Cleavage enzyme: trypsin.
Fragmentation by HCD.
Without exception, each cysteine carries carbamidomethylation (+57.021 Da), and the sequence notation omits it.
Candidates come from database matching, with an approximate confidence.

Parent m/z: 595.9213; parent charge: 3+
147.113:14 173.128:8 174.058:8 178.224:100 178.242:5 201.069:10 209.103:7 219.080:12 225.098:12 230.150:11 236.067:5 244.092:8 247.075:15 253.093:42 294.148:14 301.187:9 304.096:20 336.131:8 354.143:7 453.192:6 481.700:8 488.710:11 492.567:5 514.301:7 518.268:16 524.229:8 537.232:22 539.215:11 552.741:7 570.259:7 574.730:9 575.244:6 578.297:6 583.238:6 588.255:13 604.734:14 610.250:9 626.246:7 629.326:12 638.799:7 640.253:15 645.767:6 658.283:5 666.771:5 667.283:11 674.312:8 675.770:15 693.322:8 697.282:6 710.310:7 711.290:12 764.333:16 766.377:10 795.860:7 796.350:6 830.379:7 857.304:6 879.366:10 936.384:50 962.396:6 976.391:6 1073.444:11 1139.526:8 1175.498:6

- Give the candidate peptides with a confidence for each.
  MDGAAHNCVHDAAAAM[Oxidation]K (prob. 99%)

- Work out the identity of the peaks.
  147.113 (y1); 294.148 (y2); 578.297 (y6); 693.322 (y7); 830.379 (y8); 247.075 (b2); 304.096 (b3); 857.304 (b8); 604.734 (b11++); 640.253 (b12++); 675.770 (b13++); 711.290 (b14++); 230.150 (y2-CH4SO); 301.187 (y3-CH4SO); 514.301 (y6-CH4SO); 629.326 (y7-CH4SO); 1139.526 (y11-CH4SO); 666.771 (b13-H2O++); 219.080 (a2); 244.092 (int. DGA)
Probably mixed in: DHTVSATHGDMDQNTR/3 at m/z 595.59, with 253.093 (b2); 354.143 (b3); 518.268 (y4); 764.333 (y6); 879.366 (y7); 936.384 (y8); 1073.444 (y9)